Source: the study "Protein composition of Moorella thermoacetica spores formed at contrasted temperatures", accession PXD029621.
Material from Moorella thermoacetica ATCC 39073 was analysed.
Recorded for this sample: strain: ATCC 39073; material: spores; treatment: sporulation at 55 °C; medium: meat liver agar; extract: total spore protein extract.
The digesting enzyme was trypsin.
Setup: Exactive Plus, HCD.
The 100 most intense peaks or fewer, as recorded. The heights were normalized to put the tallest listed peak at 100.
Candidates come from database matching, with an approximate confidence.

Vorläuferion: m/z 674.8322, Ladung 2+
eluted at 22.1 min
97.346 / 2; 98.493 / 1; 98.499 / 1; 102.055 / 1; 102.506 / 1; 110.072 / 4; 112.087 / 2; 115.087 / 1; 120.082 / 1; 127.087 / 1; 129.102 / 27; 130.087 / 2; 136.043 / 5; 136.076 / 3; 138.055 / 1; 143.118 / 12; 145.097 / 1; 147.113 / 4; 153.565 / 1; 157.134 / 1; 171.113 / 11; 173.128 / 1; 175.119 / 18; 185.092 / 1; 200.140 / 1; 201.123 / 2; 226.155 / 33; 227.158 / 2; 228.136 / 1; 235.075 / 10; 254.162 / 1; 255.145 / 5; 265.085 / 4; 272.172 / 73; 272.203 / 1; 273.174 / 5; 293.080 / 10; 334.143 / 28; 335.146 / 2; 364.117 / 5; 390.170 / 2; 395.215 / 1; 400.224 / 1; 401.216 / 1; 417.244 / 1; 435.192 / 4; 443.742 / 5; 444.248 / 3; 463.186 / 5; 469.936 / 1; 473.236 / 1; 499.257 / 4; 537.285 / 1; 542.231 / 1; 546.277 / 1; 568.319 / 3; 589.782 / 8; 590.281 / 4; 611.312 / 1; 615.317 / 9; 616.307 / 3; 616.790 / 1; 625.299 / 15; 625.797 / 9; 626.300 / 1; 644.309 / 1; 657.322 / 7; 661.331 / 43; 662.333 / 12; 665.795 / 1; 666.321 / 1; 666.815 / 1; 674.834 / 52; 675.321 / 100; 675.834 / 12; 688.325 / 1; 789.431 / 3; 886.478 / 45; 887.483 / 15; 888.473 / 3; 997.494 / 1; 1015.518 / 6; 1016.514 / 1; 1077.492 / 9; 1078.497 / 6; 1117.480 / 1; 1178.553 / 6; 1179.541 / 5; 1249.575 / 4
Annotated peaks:
175.119	y1+
272.172	y2+
401.216	y3+
661.331	y5+
789.431	y6+
395.215	y6++
886.478	y7+
443.742	y7++
1015.518	y8+
1178.553	y9+
589.782	y9++
625.299	y10++
171.113	b2+
334.143	b3+
463.186	b4+
1077.492	b9+
254.162	y2-H2O+
255.145	y2-NH3+
644.309	y5-NH3+
499.257	y8-H2O++
616.790	y10-NH3++
542.231	b5-H2O+
143.118	a2+
435.192	a4+
666.321	precursor-NH3++
674.834	precursor++
226.155	int(PK)
235.075	int(AM(+31.99))
265.085	int(M(+31.99)E-CO)
293.080	int(M(+31.99)E)
364.117	int(AM(+31.99)E)
615.317	int(PKPYE)
102.055	imm(E)
112.087	imm(R-NH3)
136.076	imm(Y)
227.158	int(PK) M+1
273.174	y2+ M+1
335.146	b3+ M+1
444.248	y7++ M+1
590.281	y9++ M+1
625.797	y10++ M+1
626.300	y10++ M+2
662.333	y5+ M+1
887.483	y7+ M+1
1016.514	y8+ M+1
1078.497	b9+ M+1
Interpretation: VAM(+31.99)EPKPYEPR (0.90)
Modifications: dioxidation on M3; Calculated mass: 1347.6493 Da; Matched intensity: 70%; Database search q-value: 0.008; Organism: Moorella thermoacetica; Precursor neutral mass: 1347.650 Da